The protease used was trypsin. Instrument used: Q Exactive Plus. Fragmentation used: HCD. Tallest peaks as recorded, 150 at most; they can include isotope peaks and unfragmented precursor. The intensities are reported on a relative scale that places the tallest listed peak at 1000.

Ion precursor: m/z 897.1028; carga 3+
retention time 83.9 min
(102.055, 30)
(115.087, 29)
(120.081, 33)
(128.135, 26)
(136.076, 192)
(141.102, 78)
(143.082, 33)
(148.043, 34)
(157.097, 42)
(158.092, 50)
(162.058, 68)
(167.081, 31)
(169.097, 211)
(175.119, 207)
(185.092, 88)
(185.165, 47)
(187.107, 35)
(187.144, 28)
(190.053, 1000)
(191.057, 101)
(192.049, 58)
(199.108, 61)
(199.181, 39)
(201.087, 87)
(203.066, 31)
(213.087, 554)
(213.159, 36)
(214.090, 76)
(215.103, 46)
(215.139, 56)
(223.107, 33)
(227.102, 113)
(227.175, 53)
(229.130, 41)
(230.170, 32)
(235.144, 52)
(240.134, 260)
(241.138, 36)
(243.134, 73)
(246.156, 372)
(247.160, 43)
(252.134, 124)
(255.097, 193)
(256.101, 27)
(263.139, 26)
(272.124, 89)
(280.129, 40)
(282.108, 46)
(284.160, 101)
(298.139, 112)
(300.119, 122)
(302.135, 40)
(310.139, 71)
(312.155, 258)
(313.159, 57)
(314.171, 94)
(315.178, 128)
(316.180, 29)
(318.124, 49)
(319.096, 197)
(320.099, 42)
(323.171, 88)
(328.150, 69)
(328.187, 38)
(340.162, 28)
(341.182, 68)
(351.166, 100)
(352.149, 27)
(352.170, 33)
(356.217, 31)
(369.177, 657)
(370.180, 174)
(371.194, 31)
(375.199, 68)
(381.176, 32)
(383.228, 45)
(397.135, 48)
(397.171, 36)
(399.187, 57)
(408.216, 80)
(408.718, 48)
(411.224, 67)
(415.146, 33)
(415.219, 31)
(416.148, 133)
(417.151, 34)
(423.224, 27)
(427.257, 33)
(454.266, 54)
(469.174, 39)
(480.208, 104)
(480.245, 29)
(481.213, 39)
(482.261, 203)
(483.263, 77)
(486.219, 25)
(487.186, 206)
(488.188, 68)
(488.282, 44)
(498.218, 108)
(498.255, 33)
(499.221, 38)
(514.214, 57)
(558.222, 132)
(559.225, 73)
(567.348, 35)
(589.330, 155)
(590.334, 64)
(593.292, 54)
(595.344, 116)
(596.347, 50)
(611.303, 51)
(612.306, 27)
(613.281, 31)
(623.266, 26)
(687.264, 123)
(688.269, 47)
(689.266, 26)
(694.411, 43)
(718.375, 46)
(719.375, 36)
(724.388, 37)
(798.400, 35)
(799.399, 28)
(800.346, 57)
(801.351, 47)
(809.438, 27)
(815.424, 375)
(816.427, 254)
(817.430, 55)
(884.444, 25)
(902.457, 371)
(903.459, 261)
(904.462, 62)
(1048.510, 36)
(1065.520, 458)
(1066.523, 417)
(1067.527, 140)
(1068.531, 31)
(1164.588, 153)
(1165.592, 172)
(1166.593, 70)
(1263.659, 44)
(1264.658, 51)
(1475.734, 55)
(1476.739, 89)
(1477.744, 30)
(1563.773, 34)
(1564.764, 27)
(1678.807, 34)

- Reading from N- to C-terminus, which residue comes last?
  Residue: arginine (R).

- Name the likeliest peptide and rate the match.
  (+42.01)-M(+15.99)EPAAEILVDSPDVVYSPETIEAR
Posterior probability: 0.99

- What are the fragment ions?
  190.053 [b1], 369.177 [internal EPAA], 213.087 [internal PD], 1065.520 [y9], 1066.523 [y9 isotope], 815.424 [y7], 246.156 [y2], 902.457 [y8], 903.459 [y8 isotope], 240.134 [internal PAA], 312.155 [internal PDV], 816.427 [y7 isotope], 169.097 [internal PA], 175.119 [y1], 487.186 [b4], 482.261 [internal PAAEI], 319.096 [b2], 255.097 [b2-64], 136.076 [imm Y], 370.180 [internal EPAA isotope], 1165.592 [y10 isotope], 589.330 [y5], 1164.588 [y10], 1067.527 [y9 2nd isotope], 416.148 [b3], 558.222 [b5], 687.264 [b6], 300.119 [internal DSP], 595.344 [internal PAAEIL], 227.102 [internal EP], 298.139 [internal EPA], 191.057 [b1 isotope], 314.171 [internal AEI], 272.124 [internal AAE], 1476.739 [y13 isotope], 185.092 [internal SP], 201.087 [internal AE], 408.216 [y7^2], 141.102 [internal PA-28], 483.263 [internal PAAEI isotope], 214.090 [internal PD isotope], 243.134 [internal EI], 559.225 [b5 isotope], 310.139 [internal PET-18], 1166.593 [y10 2nd isotope], 328.150 [internal PET], 375.199 [y3], 488.188 [b4 isotope], 162.058 [a1], 411.224 [internal PDVV], 590.334 [y5 isotope], 904.462 [y8 2nd isotope], 199.108 [internal EP-28], 800.346 [b7], 313.159 [internal PDV isotope], 399.187 [internal VDSP], 215.139 [internal TI], 1475.734 [y13], 817.430 [y7 2nd isotope], 227.175 [internal IL], 235.144 [internal VY-28], 1264.658 [y11 isotope], 596.347 [internal PAAEIL isotope], 158.092 [y1-17], 408.718 [y7^2 isotope], 801.351 [b7 isotope], 185.165 [internal LV-28], 688.269 [b6 isotope], 718.375 [y6], 215.103 [internal VD], 282.108 [internal DSP-18], 1263.659 [y11], 488.282 [y4], 247.160 [y2 isotope], 157.097 [internal SP-28], 320.099 [b2 isotope], 229.130 [y2-17], 280.129 [internal EPA-18], 302.135 [internal VDS], 199.181 [internal IL-28], 469.174 [b4-18], 328.187 [internal LVD], 719.375 [y6 isotope], 241.138 [internal PAA isotope], 213.159 [internal LV], 798.400 [y7-17], 187.107 [internal VD-28], 417.151 [b3 isotope], 143.082 [internal AA], 427.257 [internal AEIL], 415.146 [internal DSPD], 1068.531 [y9 3rd isotope], 203.066 [internal DS], 356.217 [internal EIL], 415.219 [internal LVDS], 167.081 [internal SP-18], 1477.744 [y13 2nd isotope], 102.055 [imm E], 115.087 [internal AA-28], 187.144 [internal TI-28], 799.399 [y7-17 isotope], 256.101 [b2-64 isotope], 352.149 [b3-64], 128.135 [reporter], 263.139 [internal VY], 623.266 [b6-64], 689.266 [b6 2nd isotope], 884.444 [y8-18]

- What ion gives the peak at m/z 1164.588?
  The peak at m/z 1164.588 is the ion y10, which here means the last 10 residues (VYSPETIEAR), charge 1+.

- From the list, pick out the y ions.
  y1, y2, y3, y4, y5, y6, y7, y8, y9, y10, y11 and y13.